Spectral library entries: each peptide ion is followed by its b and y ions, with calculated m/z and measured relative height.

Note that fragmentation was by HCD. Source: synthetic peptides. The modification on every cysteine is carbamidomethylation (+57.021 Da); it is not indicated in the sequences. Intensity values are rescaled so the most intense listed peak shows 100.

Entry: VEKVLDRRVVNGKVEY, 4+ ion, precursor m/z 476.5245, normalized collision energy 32
182.081 53 y1
229.118 15 b2
311.124 2 y2
357.213 2 b3
407.235 8 y10 3+
456.282 5 b4
498.635 13 b13 3+
516.295 14 y13 3+
531.658 3 b14 3+
548.335 4 b9 2+
558.993 75 y14 3+
574.672 5 b15 3+
595.309 1 y5
602.007 100 y15 3+
610.349 17 y10 2+
684.393 3 b6
724.404 1 y12 2+
747.449 25 b13 2+
773.939 2 y13 2+

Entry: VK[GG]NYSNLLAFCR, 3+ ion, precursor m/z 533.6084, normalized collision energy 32
175.119 6 y1
241.613 1 y3 2+
277.131 1 y4 2+
333.673 2 y5 2+
335.150 6 y2
342.214 3 b2
353.680 1 b5 2+
410.701 2 b6 2+
456.257 3 b3
467.243 4 b7 2+
482.218 29 y3
553.255 100 y4
619.320 5 b4
666.339 50 y5
706.352 5 b5
779.423 6 y6
820.395 23 b6
893.466 4 y7
933.479 12 b7

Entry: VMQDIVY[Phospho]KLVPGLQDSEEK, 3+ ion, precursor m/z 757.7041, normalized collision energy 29
147.113 3 y1
231.116 5 b2
474.202 6 b4
492.230 3 y4
501.741 61 y9 2+
529.243 6 b8 2+
585.785 5 b9 2+
587.286 6 b5
607.257 5 y5
686.354 4 b6
735.316 5 y6
793.379 4 y13 2+
842.913 7 y14 2+
899.455 4 y15 2+
905.421 8 y8
929.384 6 b7
956.969 7 y16 2+
1002.474 100 y9
1057.479 11 b8
1170.563 17 b9
1214.626 4 y11
1269.631 14 b10

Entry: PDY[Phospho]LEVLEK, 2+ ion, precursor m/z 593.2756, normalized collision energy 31
147.113 66 y1
213.087 26 b2
276.155 49 y2
389.239 43 y3
456.117 56 b3
488.308 26 y4
569.201 46 b4
617.350 14 y5
698.243 100 b5
730.435 14 y6
797.312 98 b6
910.396 24 b7
973.464 30 y7
1039.438 9 b8
1088.491 66 y8

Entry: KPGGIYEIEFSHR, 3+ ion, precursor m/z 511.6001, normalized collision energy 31
156.593 2 y2 2+
175.119 18 y1
200.109 4 y3 2+
226.155 4 b2
273.643 14 y4 2+
308.676 1 b6 2+
312.178 11 y2
338.164 6 y5 2+
373.198 5 b7 2+
394.706 9 y6 2+
399.210 41 y3
453.282 25 b5
459.227 2 y7 2+
540.759 3 y8 2+
546.278 92 y4
616.345 33 b6
625.812 2 y10 2+
654.323 5 y11 2+
675.321 100 y5
702.849 26 y12 2+
745.388 93 b7
788.405 31 y6
858.472 25 b8
917.448 13 y7
987.515 14 b9
1080.511 13 y8
1250.616 1 y10
1307.638 3 y11

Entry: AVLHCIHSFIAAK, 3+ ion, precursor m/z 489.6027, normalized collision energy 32
147.113 34 y1
171.113 45 b2
218.150 26 y2
284.197 1 b3
289.187 26 y3
387.219 11 y7 2+
402.271 11 y4
416.218 16 b7 2+
421.256 4 b4
459.734 31 b8 2+
523.776 27 y9 2+
533.269 27 b9 2+
549.340 13 y5
581.286 9 b5
589.811 18 b10 2+
592.306 100 y10 2+
625.329 11 b11 2+
636.372 37 y6
648.848 57 y11 2+
694.370 9 b6
698.382 5 y12 2+
773.430 25 y7
831.429 3 b7
886.515 17 y8
918.461 2 b8
1046.545 39 y9
1065.530 3 b9

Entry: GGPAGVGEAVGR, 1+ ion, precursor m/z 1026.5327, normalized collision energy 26
175.119 36 y1
232.140 8 y2
331.209 6 y3
340.162 6 b5
402.246 100 y4
439.230 23 b6
588.310 9 y6
625.294 15 b8
687.378 7 y7
696.331 26 b9
744.400 11 y8
795.400 41 b10
852.421 15 b11
912.490 11 y10

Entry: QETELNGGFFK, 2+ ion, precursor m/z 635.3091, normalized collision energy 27
147.113 25 y1
258.108 25 b2
294.181 21 y2
498.271 8 y4
506.759 4 y9 2+
555.293 46 y5
669.336 100 y6
782.420 79 y7
911.462 38 y8
1012.510 96 y9
1141.552 12 y10

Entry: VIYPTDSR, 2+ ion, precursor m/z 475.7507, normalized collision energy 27
175.119 1 y1
213.160 57 b2
262.151 23 y2
288.143 32 y5 2+
369.674 50 y6 2+
376.223 5 b3
377.178 2 y3
478.226 10 y4
575.278 98 y5
738.342 100 y6
851.426 5 y7

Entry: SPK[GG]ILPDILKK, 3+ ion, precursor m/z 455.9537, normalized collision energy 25
147.113 7 y1
185.092 5 b2
214.119 1 b3 2+
251.192 11 y4 2+
270.661 3 b4 2+
275.208 8 y2
327.203 13 b5 2+
357.231 85 y6 2+
375.729 4 b6 2+
388.292 16 y3
413.773 8 y7 2+
427.230 12 b3
433.243 3 b7 2+
470.315 3 y8 2+
501.376 13 y4
540.314 51 b4
591.384 9 y9 2+
616.403 24 y5
639.911 6 y10 2+
653.398 50 b5
713.456 100 y6
826.540 4 y7
865.478 11 b7
978.562 2 b8

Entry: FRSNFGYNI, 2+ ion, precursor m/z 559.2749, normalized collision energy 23
132.102 17 y1
246.145 50 y2
304.177 5 b2
355.174 6 b6 2+
409.208 4 y3
436.706 13 b7 2+
466.230 3 y4
493.728 26 b8 2+
505.252 9 b4
613.298 2 y5
652.320 25 b5
709.342 41 b6
814.373 2 y7
872.405 100 b7
986.448 54 b8

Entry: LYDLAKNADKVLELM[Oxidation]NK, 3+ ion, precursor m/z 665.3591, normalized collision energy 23
261.156 4 y2
277.155 19 b2
382.205 2 y6 2+
392.182 17 b3
495.786 2 y8 2+
505.266 4 b4
521.275 4 y4
566.803 9 b10 2+
576.303 2 b5
588.818 3 y10 2+
616.338 20 b11 2+
650.318 12 y5
672.880 6 b12 2+
709.887 12 y12 2+
737.401 5 b13 2+
745.406 25 y13 2+
763.402 21 y6
801.948 14 y14 2+
818.441 3 b7
859.461 100 y15 2+
862.470 8 y7
867.461 5 b15 2+
940.993 31 y16 2+
1004.505 3 b9

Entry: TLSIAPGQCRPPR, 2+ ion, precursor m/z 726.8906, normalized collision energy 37
175.119 57 y1
215.139 88 b2
302.171 100 b3
369.224 98 y3
415.255 7 b4
484.248 64 y8 2+
519.767 45 y9 2+
525.326 9 y4
576.309 22 y10 2+
619.825 33 y11 2+
676.367 17 y12 2+
967.489 95 y8
1038.526 36 y9
1084.557 26 b10
1151.610 7 y10
1238.642 7 y11

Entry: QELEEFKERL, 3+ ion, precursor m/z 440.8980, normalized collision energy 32
132.102 4 y1
258.108 4 b2
273.174 15 y4 2+
288.203 24 y2
346.708 55 y5 2+
371.193 1 b3
411.229 17 y6 2+
417.246 100 y3
475.751 65 y7 2+
532.293 42 y8 2+
545.341 89 y4
595.296 3 b9 2+
596.814 4 y9 2+
692.409 55 y5
821.452 34 y6
950.494 16 y7